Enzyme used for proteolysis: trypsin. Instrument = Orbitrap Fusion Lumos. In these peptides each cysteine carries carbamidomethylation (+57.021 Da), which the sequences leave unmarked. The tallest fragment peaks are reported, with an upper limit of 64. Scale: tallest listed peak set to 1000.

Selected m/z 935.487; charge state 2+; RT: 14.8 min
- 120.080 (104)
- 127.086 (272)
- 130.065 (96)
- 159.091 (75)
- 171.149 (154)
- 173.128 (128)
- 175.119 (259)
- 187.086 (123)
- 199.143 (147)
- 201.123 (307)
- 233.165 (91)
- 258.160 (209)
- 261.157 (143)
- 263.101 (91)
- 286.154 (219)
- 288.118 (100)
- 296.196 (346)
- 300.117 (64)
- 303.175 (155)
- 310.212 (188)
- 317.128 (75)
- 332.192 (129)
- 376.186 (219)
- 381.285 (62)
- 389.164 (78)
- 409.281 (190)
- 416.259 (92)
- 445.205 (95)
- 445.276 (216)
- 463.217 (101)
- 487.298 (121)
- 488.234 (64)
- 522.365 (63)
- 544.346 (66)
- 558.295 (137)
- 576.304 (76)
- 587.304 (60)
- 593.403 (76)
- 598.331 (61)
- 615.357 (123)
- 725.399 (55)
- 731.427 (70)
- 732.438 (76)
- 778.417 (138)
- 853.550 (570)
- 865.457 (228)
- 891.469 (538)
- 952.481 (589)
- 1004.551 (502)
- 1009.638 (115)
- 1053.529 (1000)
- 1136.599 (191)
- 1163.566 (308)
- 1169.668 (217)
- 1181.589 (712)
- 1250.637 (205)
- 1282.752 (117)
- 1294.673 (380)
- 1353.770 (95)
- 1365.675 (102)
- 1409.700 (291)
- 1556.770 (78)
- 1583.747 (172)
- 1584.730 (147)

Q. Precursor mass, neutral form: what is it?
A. A neutral mass of 1868.959 Da follows from (m/z − 1.00728) × 2.

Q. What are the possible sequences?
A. LSLFDLQTSSYQALQR
Estimated probability: 99%

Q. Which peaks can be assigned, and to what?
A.
  120.080 imm(F)
  173.128 a2+
  175.119 y1+
  201.123 b2+
  233.165 internal LF-CO
  261.157 internal LF
  263.101 internal FD
  286.154 y2-NH3+
  296.196 b3-H2O+
  303.175 y2+
  376.186 internal LFD
  416.259 y3+
  463.217 internal SLFD
  487.298 y4+
  558.295 b5-H2O+
  576.304 b5+
  598.331 y5-NH3+
  615.357 y5+
  778.417 y6+
  865.457 y7+
  952.481 y8+
  1053.529 y9+
  1181.589 y10+
  1294.673 y11+
  1365.675 b12-H2O+
  1409.700 y12+
  1556.770 y13+

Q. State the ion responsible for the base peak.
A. m/z 1053.529 represents y9+, namely the last 9 residues (TSSYQALQR), charge 1+.